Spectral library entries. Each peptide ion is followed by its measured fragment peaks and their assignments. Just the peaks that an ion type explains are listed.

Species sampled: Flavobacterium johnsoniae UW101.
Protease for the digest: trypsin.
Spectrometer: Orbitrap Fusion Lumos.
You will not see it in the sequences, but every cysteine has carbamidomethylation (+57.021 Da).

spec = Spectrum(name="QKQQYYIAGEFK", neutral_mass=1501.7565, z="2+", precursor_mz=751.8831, mz_values=np.array([129.1015, 136.0746, 147.1128, 239.1496, 240.1336, 294.1803, 480.2447, 551.2817, 664.3653, 990.4916, 1246.6063]), intensity_values=np.array([1000, 272, 232, 793, 600, 748, 596, 607, 433, 611, 653]), ann=["y(1)-H2O", "imm(Y)", "y(1)", "b(2)-H2O", "b(2)-NH3", "y(2)", "y(4)", "y(5)", "y(6)", "y(8)", "y(10)"])
Certainty: confident, 99%

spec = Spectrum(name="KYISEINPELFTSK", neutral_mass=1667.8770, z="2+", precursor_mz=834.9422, mz_values=np.array([147.1123, 227.1027, 234.1443, 335.1927, 387.2384, 405.2483, 482.2602, 595.3452, 821.4387, 1187.6234, 1264.6400, 1377.7209, 1378.7289]), intensity_values=np.array([273, 296, 467, 655, 497, 364, 437, 452, 913, 351, 1000, 509, 712]), ann=["y(1)", "int. PE", "y(2)", "y(3)", "b(3)-H2O", "b(3)", "y(4)", "y(5)", "y(7)", "b(10)", "y(11)", "y(12)", "y(12)+i"])
Certainty: confident, 99%